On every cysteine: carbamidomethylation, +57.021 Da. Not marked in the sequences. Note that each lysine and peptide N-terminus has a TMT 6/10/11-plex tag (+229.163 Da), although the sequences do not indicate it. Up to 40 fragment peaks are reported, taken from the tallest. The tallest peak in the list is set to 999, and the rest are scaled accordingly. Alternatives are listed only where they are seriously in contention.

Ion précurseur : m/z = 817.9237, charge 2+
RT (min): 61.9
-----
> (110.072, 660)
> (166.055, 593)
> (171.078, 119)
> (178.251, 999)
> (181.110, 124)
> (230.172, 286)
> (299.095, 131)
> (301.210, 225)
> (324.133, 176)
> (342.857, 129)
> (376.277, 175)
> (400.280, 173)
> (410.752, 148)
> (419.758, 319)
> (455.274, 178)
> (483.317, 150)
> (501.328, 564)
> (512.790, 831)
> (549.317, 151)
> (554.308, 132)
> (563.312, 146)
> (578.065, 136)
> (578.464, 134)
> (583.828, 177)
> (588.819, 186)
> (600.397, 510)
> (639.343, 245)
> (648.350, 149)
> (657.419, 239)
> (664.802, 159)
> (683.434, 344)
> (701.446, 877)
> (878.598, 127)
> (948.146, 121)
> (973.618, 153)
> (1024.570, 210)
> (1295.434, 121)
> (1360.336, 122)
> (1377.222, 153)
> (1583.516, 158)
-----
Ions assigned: immonium H 110.072 | y_1 166.055 | cleaved tag 230.172 | b_1 301.210 | internal HAD 324.133 | b_2 400.280 | b_7++ 455.274 | b_3-H2O 483.317 | b_3 501.328 | b_8++ 512.790 | b_9-H2O++ 554.308 | b_9++ 563.312 | b_4 600.397 | b_11-H2O++ 648.350 | b_5-H2O 683.434 | b_5 701.446 | b_8 1024.570
Peptide matches: {"AVTVTHADTSTGVM[Oxidation]": "high"}
Molecular formula: C65[13C]4H116N17[15N]O25S
Theoretical neutral mass: 1633.8184 Da
Share of listed intensity explained: 58%
Backbone bonds with an ion: 9 of 13
Protein match: Alanine--glyoxylate transaminase (Dhaf_4850, B8G0A9)
Location: 131-144
Protein's organism: Desulfitobacterium hafniense
Observed mass: 1633.833 Da
Cleavage: one end was not made by the enzyme
Stretches of unproven order: H6-A7, S10-V13

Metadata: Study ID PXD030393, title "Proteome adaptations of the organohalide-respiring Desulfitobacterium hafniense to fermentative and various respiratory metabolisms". This sample is of Desulfitobacterium hafniense DCB-2 origin. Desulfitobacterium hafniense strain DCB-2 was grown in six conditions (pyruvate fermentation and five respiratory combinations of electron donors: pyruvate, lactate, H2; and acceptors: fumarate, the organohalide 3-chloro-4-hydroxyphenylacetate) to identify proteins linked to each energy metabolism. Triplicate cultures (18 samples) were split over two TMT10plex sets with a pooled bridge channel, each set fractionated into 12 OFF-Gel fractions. Recorded for this sample: strain: DCB-2; material: cells; extract: OFF-Gel peptide fraction; fraction: 04. The digest was prepared with trypsin. The peptide ions were fragmented by HCD; the mass spectrometer was Orbitrap Fusion Lumos.